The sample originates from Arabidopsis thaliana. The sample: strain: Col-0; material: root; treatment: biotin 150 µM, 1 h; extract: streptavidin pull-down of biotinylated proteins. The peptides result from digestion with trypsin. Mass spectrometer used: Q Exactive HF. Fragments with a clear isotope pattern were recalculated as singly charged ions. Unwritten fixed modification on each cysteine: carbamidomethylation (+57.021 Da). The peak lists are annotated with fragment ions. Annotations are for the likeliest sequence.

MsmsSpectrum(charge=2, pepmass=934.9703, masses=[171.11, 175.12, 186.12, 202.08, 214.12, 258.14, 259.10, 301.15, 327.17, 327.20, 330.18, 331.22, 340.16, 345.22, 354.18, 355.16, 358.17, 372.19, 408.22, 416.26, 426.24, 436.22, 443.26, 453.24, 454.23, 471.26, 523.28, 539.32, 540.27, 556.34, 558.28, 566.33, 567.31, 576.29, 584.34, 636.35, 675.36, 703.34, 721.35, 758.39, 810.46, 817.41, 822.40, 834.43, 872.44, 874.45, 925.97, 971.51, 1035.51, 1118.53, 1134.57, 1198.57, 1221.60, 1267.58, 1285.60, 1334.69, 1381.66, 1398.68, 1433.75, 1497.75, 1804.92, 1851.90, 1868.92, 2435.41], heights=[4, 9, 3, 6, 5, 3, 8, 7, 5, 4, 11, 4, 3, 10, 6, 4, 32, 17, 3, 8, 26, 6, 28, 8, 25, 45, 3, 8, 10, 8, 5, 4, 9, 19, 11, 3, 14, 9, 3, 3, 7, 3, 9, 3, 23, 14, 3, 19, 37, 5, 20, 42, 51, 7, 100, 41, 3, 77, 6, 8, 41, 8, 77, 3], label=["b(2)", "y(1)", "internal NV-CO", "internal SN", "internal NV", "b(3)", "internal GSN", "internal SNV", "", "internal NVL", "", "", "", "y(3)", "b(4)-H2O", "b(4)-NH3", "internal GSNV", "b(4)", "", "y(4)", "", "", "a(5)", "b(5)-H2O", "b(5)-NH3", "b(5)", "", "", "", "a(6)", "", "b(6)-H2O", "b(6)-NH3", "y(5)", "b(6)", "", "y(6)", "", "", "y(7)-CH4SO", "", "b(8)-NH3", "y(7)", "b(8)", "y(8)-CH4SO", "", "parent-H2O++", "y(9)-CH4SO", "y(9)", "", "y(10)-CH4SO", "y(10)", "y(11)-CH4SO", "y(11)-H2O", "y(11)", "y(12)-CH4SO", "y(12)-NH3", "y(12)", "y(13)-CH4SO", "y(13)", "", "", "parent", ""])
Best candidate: IGSNVLSYVNM(ox)VCAGLR
ID confidence: high
Modifications: oxidation on M11
Formula: C79H133N23O25S2
Error: -1.3 ppm
Bonds covered: 13 of 16
Order not fixed by the main ion series: I1-G2, V9-N10, G15-L16